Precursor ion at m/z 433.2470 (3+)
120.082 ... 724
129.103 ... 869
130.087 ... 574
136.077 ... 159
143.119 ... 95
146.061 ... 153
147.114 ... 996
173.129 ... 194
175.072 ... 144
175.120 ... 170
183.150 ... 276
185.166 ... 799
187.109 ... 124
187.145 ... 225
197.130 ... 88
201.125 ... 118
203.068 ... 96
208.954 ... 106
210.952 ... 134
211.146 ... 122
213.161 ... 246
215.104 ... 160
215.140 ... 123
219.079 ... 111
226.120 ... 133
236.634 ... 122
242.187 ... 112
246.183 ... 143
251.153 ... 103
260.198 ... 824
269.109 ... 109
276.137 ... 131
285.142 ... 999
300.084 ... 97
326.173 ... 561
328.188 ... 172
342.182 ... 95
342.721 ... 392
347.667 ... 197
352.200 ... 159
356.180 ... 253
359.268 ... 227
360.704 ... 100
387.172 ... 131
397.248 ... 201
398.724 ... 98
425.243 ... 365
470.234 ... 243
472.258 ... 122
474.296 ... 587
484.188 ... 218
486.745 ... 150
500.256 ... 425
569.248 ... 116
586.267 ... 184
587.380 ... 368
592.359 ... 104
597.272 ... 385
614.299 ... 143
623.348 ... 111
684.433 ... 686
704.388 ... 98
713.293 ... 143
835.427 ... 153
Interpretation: M[Oxidation]KE[Dehydrated]LNPLDVLK
How sure: probable
Mods: oxidation on M1 and dehydration on E3
Chemical formula: C58H100N14O17S
Calculated mass: 1296.7112 Da
Error: +6.2 ppm
Intensity explained: 52%
Bonds covered: 9 of 10
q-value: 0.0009
Observed mass: 1296.719 Da
Stretches of unproven order: M1-K2
Ion assignments:
* 129.10 = y1-H2O
* 130.09 = y1-NH3
* 147.11 = y1
* 242.19 = y2-H2O
* 260.20 = y2
* 276.14 = b2
* 326.17 = int PLD
* 328.19 = int LDV
* 342.72 = y6++
* 347.67 = b6-NH3++
* 356.18 = b6++
* 359.27 = y3
* 387.17 = b3
* 425.24 = int PLDV
* 470.23 = b8++
* 472.26 = a4
* 474.30 = y4
* 500.26 = b4
* 587.38 = y5
* 597.27 = b5-NH3
* 614.30 = b5
* 684.43 = y6

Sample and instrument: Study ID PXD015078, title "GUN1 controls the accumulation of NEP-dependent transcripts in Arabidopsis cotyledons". Material from Arabidopsis thaliana was analysed. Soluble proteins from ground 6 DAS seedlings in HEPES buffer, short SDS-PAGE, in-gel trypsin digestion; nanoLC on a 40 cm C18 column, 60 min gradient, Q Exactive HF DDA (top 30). Conditions of this sample: strain: Col-0; genotype: wild type; material: seedlings (cotyledons); treatment: lincomycin; time: 6 days after sowing; extract: soluble protein fraction. Enzymatic digestion was performed using trypsin.